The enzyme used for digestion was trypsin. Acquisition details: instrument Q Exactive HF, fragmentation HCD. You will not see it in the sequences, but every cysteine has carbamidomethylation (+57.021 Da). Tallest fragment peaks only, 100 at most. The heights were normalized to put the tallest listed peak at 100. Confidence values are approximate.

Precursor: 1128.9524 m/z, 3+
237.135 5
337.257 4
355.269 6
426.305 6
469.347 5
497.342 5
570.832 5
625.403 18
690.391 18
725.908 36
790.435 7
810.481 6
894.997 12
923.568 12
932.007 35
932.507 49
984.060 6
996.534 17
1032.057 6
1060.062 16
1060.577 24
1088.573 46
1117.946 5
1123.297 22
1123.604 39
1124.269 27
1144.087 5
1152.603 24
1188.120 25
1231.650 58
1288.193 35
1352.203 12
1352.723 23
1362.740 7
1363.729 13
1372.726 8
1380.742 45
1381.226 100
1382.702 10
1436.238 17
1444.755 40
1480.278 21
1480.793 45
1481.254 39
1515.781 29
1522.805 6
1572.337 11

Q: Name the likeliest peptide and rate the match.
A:
1. KILAAQGQLSAQGGAQPSVEAPAAPRPTATQLTR (almost certain, 99%)

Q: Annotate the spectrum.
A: 790.435: y7, 570.832: y10++, 690.391: y13++, 725.908: y14++, 932.007: y18++, 1060.062: y21++, 1088.573: y22++, 1152.603: y23++, 1188.120: y24++, 1231.650: y25++, 1288.193: y26++, 1352.203: y27++, 1380.742: y28++, 1444.755: y29++, 1480.278: y30++, 1515.781: y31++, 1572.337: y32++, 355.269: b3, 426.305: b4, 497.342: b5, 625.403: b6, 810.481: b8, 923.568: b9, 1522.805: b16, 1123.604: y10-NH3, 1362.740: y13-NH3, 1144.087: y23-NH3++, 1436.238: y29-NH3++, 337.257: b3-H2O, 894.997: b19-NH3++, 469.347: a5, 932.507: y18++ isotope

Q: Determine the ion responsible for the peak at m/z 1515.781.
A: m/z 1515.781 is y31++: the last 31 residues (AAQGQLSAQGGAQPSVEAPAAPRPTATQLTR), charge 2+.

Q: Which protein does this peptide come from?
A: Mitochondrial glutamate carrier 1 (SLC25A22, Q9H936), residues 142 to 175.